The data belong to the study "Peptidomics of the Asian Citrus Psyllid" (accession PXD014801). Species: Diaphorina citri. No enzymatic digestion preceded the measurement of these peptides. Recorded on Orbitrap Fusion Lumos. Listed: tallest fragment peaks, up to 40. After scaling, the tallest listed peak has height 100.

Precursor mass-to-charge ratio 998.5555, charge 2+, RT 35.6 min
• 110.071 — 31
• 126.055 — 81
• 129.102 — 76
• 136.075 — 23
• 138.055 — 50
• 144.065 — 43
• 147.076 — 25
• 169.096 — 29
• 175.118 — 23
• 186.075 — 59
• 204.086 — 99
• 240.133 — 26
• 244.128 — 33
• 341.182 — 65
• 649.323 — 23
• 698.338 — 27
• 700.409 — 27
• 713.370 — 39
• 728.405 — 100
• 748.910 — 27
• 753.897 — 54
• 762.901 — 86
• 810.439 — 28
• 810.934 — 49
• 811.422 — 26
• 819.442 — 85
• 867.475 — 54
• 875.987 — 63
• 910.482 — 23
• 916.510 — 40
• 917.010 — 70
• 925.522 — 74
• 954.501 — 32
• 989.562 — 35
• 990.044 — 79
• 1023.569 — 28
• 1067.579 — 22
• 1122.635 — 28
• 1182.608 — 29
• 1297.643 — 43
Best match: QRKDSIPEIDDKVILVQ
Certainty: 0.99
Modifications: none
Molecular formula: C87H150N24O29
Cleavages seen: 10 of 16
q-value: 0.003
Organism: Diaphorina citri
Ion assignments:
147.076 y1
244.128 internal KD
649.323 b11^2+
698.338 internal PEIDDK
700.409 a6
713.370 b12^2+
728.405 b6
753.897 b13-H2O^2+
762.901 b13^2+
810.439 b14-H2O^2+
810.934 b14-NH3^2+
819.442 b14^2+
867.475 b15-NH3^2+
875.987 b15^2+
916.510 b16-H2O^2+
917.010 b16-NH3^2+
925.522 b16^2+
954.501 b8
990.044 p-NH3^2+
1067.579 b9
1182.608 b10
1297.643 b11